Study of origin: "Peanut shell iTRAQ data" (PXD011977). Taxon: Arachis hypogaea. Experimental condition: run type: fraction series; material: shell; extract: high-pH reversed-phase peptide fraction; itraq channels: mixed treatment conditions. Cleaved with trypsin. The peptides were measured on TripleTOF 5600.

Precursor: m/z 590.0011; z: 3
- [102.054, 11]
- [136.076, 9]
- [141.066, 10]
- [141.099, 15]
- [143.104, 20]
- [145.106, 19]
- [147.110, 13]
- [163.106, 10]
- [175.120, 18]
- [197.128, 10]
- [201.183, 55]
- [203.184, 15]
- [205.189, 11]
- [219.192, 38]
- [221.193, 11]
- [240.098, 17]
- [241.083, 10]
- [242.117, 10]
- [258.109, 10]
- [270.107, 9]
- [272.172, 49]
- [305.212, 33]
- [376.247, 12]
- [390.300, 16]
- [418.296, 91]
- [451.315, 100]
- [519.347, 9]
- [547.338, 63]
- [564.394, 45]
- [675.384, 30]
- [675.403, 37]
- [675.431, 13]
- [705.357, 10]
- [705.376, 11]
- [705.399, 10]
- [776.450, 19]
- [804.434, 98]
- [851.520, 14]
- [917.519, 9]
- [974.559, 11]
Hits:
#1 (+304.21)-IEQELGTEIK(+304.21) [0.95]
Chemical formula: C64[13C]14H134N18[15N]2O25; Mass error: -24.0 ppm; Share of listed intensity explained: 58%; Bonds covered: 8 of 9; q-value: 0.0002
Fragment ions:
102.054 E immonium
240.098 int(EQ-H2O)
258.109 int(EQ)
305.212 intact tag
390.300 a1
418.296 b1
451.315 y1
519.347 a2
547.338 b2
564.394 y2
675.403 b3
675.431 y3-H2O
804.434 b4
851.520 y5
917.519 b5
974.559 b6